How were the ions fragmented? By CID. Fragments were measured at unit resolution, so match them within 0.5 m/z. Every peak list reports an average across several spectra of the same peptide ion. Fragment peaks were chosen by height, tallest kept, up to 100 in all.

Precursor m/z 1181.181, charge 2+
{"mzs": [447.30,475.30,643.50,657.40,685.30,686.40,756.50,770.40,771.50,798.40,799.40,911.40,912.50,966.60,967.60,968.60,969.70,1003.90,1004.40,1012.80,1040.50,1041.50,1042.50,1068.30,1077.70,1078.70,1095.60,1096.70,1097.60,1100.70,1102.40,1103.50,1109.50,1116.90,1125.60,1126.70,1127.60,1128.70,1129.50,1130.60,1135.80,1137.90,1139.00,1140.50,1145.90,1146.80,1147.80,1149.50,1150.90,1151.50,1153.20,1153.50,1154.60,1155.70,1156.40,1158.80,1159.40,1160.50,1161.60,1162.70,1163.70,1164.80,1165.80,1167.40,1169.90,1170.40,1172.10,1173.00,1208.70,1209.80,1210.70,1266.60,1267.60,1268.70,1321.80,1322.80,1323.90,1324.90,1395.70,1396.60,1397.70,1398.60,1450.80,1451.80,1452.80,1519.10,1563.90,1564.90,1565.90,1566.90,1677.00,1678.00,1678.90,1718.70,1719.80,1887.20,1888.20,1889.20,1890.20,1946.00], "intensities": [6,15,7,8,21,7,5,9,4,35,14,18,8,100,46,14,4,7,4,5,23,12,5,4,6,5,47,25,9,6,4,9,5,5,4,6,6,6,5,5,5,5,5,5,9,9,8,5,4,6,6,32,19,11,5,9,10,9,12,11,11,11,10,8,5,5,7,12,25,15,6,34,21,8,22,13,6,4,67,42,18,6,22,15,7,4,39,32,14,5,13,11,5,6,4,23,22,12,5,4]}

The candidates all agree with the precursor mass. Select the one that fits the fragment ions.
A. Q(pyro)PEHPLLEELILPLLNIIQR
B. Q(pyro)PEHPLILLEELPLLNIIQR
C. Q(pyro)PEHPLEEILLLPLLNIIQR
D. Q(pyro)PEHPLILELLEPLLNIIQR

Chosen: D (Q(pyro)PEHPLILELLEPLLNIIQR).

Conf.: confident, 99%
Peak annotations:
ion	m/z
y5	643.50
y6	756.50
y8	966.60
y9	1095.60
y10	1208.70
y11	1321.80
y12	1450.80
y13	1563.90
y14	1677.00
y16	1887.20
y17++	1012.80
b4	475.30
b6	685.30
b7	798.40
b8	911.40
b9	1040.50
b10	1153.50
b11	1266.60
b12	1395.70
b17	1946.00
y9-H2O	1077.70
a4	447.30
a7	770.40
p-H2O++	1172.10
b6 13C	686.40
b7 13C	799.40
b8 13C	912.50
y8 13C	967.60
b9 13C	1041.50
y9-H2O 13C	1078.70
y9 13C	1096.70
b10 13C	1154.60
y10 13C	1209.80
b11 13C	1267.60
y11 13C	1322.80
b12 13C	1396.60
y12 13C	1451.80
y13 13C	1564.90
y14 13C	1678.00
y16 13C	1888.20